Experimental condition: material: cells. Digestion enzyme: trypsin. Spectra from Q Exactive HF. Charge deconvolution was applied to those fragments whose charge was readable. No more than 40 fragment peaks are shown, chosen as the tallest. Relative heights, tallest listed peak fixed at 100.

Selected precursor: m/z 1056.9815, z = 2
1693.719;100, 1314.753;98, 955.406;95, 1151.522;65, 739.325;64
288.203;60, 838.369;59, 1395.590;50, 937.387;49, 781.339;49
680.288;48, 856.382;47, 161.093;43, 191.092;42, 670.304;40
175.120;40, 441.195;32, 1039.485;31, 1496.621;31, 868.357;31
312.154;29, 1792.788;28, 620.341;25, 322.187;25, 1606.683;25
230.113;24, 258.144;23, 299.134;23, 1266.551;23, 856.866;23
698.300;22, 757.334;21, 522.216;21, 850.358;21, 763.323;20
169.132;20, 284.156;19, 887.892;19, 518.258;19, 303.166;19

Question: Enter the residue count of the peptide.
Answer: The peptide has 21 residues.

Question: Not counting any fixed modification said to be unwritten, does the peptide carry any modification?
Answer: Modifications to report: none.

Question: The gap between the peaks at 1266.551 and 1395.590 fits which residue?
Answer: The step is 129.039; glutamate (E) has residue mass 129.043 and matches it.

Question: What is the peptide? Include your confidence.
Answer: DKYDSATSSPVDETQSVAAAA
ID confidence: very strong, 99%

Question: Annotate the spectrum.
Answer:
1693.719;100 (b16-H2O), 1314.753;98 (n/a), 955.406;95 (b9), 1151.522;65 (b11), 739.325;64 (n/a)
288.203;60 (n/a), 838.369;59 (n/a), 1395.590;50 (b13), 937.387;49 (b9-H2O), 781.339;49 (b7)
680.288;48 (b6), 856.382;47 (b16^2+), 161.093;43 (y2), 191.092;42 (n/a), 670.304;40 (internal PVDETQ)
175.120;40 (n/a), 441.195;32 (internal PVDE), 1039.485;31 (n/a), 1496.621;31 (b14), 868.357;31 (b8)
312.154;29 (internal PVD), 1792.788;28 (b17-H2O), 620.341;25 (n/a), 322.187;25 (n/a), 1606.683;25 (b15-H2O)
230.113;24 (internal TQ), 258.144;23 (internal SVA), 299.134;23 (n/a), 1266.551;23 (b12), 856.866;23 (n/a)
698.300;22 (b13^2+), 757.334;21 (n/a), 522.216;21 (b4), 850.358;21 (b8-H2O), 763.323;20 (b7-H2O)
169.132;20 (n/a), 284.156;19 (n/a), 887.892;19 (n/a), 518.258;19 (n/a), 303.166;19 (y4)

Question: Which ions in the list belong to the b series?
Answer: b4, b6, b7, b8, b9, b11, b12, b13, b14 and b16.

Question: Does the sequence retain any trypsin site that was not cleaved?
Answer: Cleavage was missed after K2, for a total of 1.

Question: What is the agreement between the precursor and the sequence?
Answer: That is an error of -0.5 ppm, since the calculated m/z is 1056.9820.